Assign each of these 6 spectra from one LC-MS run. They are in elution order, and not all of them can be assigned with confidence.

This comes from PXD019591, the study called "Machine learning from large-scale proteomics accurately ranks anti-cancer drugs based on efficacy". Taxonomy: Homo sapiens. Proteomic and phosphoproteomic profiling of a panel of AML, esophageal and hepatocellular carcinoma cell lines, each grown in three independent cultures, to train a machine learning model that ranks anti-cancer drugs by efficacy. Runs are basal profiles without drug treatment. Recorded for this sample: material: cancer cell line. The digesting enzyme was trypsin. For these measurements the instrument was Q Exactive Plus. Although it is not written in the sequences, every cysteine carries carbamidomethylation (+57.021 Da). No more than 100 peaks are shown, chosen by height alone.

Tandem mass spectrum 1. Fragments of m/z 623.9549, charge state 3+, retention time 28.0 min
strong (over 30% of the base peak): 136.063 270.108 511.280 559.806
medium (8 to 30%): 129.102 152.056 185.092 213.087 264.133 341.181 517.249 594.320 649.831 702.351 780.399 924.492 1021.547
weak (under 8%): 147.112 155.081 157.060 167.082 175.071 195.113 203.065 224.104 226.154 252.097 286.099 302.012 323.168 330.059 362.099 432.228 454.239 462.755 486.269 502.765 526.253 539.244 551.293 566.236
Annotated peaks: y1-H2O 129.10 | y1 147.11 | internal-PG 155.08 | a2 185.09 | y3(2+) 195.11 | b2 213.09 | b3-H2O 252.10 | b3 270.11 | internal-PGVS 341.18 | y8-NH3(2+) 454.24 | y8(2+) 462.76 | y4 486.27 | y9-NH3(2+) 502.77 | y9(2+) 511.28 | y10-NH3(2+) 551.29 | y10(2+) 559.81 | y11-H3PO4(2+) 594.32 | y13-H3PO4(2+) 702.35 | y15-H3PO4(2+) 780.40 | y8 924.49 | y9 1021.55
Possible identities:
* DPGVSES[Phospho]PPPGRQPNQK (confidence 0.98)
Bond coverage: 8 of 16
Neutral mass: 1868.843 Da

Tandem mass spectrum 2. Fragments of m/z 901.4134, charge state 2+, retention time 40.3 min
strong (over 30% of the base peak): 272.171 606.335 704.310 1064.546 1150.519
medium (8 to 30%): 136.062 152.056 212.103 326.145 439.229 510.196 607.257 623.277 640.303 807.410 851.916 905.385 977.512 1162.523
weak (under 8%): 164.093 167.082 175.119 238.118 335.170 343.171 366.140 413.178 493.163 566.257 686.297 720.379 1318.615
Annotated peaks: y1 175.12 | internal-PN 212.10 | y2 272.17 | internal-PNN 326.15 | b4 413.18 | internal-PNNI 439.23 | b5-NH3 510.20 | y6-H3PO4 606.34 | y5 607.26 | b6-NH3 623.28 | b6 640.30 | y6-H2O 686.30 | y6 704.31 | y7-H3PO4 720.38 | y8-H3PO4 807.41 | y8 905.39 | y10-H3PO4 977.51 | y11-H3PO4 1064.55 | y11 1162.52
Possible identities:
* NSPNNISGISNPPGT[Phospho]PR (confidence 0.99)
Bond coverage: 7 of 16
Neutral mass: 1800.812 Da

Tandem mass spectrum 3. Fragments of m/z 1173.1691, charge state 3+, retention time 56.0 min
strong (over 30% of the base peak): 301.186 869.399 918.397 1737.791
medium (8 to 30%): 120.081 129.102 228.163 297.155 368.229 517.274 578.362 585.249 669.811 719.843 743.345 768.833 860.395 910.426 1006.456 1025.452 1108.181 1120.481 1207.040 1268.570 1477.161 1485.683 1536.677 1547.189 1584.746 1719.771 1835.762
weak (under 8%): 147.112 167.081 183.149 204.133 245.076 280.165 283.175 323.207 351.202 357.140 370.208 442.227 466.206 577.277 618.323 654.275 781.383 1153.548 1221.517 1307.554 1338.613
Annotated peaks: Imm-F 120.08 | y1-H2O 129.10 | y1 147.11 | y2 204.13 | internal-ED 245.08 | y3-H2O 283.18 | y3 301.19 | internal-PSDG 357.14 | b4-H3PO4 368.23 | y4-H3PO4 370.21 | b4 466.21 | y5-H3PO4 517.27 | y10-H3PO4(2+) 577.28 | b6-H3PO4 578.36 | internal-PSDGLD 585.25 | y6-H3PO4 618.32 | b12(2+) 654.28 | b13-H3PO4(2+) 669.81 | y13-H3PO4(2+) 719.84 | b14-H3PO4(2+) 743.35 | y13(2+) 768.83 | y7-H3PO4 781.38 | y16-H3PO4(2+) 869.40 | y8-H3PO4 910.43 | y16(2+) 918.40 | b9 1006.46 | y9-H3PO4 1025.45 | y10-H3PO4 1153.55 | y11-H3PO4 1268.57 | b12 1307.55 | b13-H3PO4 1338.61 | b14-H3PO4 1485.68 | y13 1536.68 | b15-H3PO4 1584.75 | y16-H3PO4 1737.79 | y16 1835.76
Possible identities:
* VKAS[Phospho]PITNDGEDEFVPSDGLDKDEYTFS[Phospho]PGK (confidence 0.98)
Bond coverage: 8 of 30
Neutral mass: 3516.485 Da

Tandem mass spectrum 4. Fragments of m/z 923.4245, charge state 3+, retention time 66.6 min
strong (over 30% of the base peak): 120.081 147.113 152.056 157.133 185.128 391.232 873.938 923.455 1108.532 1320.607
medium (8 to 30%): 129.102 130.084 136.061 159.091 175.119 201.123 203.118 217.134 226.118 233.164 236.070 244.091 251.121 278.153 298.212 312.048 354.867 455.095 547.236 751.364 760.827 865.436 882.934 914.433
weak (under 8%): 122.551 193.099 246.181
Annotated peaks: Imm-F 120.08 | y1-H2O 129.10 | y1-NH3 130.08 | y1 147.11 | a2 157.13 | b2 185.13 | b3 298.21 | y3 391.23 | y15(2+) 914.43 | y9 1108.53 | y11 1320.61
Possible identities:
* ALLFS[Phospho]NNTQELHPDPFQTEDPFK (confidence 0.75)
* ALLFSNNT[Phospho]QELHPDPFQTEDPFK (confidence 0.15)
Neutral mass: 2767.252 Da

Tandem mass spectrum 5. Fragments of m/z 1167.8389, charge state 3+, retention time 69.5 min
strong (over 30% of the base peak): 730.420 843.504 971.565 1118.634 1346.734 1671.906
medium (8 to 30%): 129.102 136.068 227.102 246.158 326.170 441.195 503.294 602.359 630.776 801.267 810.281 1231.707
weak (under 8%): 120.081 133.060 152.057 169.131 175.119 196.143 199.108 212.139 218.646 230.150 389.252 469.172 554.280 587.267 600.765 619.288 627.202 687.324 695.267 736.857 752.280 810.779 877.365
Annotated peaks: Imm-F 120.08 | y1 175.12 | internal-PE-CO 199.11 | b2-H2O 212.14 | internal-PE 227.10 | b2 230.15 | internal-DIP 326.17 | y3 389.25 | internal-PEVD 441.20 | y4 503.29 | internal-PEVDL 554.28 | y5 602.36 | b5 627.20 | internal-PEHDTD 695.27 | y6 730.42 | b15-H3PO4(2+) 810.28 | b15-H3PO4(2+) isotope 810.78 | y7 843.50 | y8 971.57 | y9 1118.63 | y10 1231.71 | y11 1346.73 | y14 1671.91
Possible identities:
* KTS[Phospho]DDGGDS[Phospho]PEHDTDIPEVDLFQLQVNTLR (confidence 0.65)
* KTS[Phospho]DDGGDSPEHDT[Phospho]DIPEVDLFQLQVNTLR (confidence 0.15)
* other (confidence 0.20)
Neutral mass: 3500.495 Da

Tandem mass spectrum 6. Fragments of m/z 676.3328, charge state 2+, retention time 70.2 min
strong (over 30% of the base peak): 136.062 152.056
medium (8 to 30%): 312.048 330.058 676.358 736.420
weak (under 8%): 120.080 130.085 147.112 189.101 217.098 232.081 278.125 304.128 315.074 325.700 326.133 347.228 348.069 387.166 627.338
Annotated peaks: Imm-F 120.08 | y1-NH3 130.09 | y1 147.11 | b2-H3PO4 217.10 | b3-H3PO4 304.13 | b2 315.07 | y3 347.23 | parent-H3PO4(2+) 627.34 | y6 736.42
Possible identities:
* S[Phospho]FSTLFLETVK (confidence 0.95)
Bond coverage: 4 of 10
Neutral mass: 1350.651 Da